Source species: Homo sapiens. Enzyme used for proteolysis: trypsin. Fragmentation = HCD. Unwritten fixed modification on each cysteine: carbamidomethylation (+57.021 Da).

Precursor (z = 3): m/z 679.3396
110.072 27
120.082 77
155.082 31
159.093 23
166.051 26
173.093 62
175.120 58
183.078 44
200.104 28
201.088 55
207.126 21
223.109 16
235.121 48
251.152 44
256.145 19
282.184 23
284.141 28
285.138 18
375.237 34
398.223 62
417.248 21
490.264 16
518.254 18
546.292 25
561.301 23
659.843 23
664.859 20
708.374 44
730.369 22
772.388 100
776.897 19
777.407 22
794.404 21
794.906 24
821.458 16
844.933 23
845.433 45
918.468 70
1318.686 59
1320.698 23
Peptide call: AQ[Deamidated]PWPHPGQSQLFADLSR, 0.85; else AQPWPHPGQSQLFADLSR picked at isotope +1, 0.10
Calculated mass: 2034.9912 Da
Intensity explained: 59%
Bond coverage: 9 of 17
Source protein: Amine oxidase [copper-containing] 2 (AOC2, O75106)
Residues: 44-61
Taxon: Homo sapiens
Order not fixed by the main ion series: A1-Q2, P3-W4, P5-H6, P7-Q11, L16-S17
Explained peaks (first sequence): y1 at 175.120, y3 at 375.237, y4 at 490.264, y5 at 561.301, y6 at 708.374, y7 at 821.458, y12 at 1318.686, y12²⁺ at 659.843, y14²⁺ at 776.897, y16²⁺ at 918.468, b2 at 201.088, b2-H2O at 183.078, a2 at 173.093, int. PG at 155.082, int. PH-CO at 207.126, int. PH at 235.121, int. PW-CO at 256.145, int. PW at 284.141, int. PWPH at 518.254, Imm-H at 110.072, Imm-F at 120.082, Imm-W at 159.093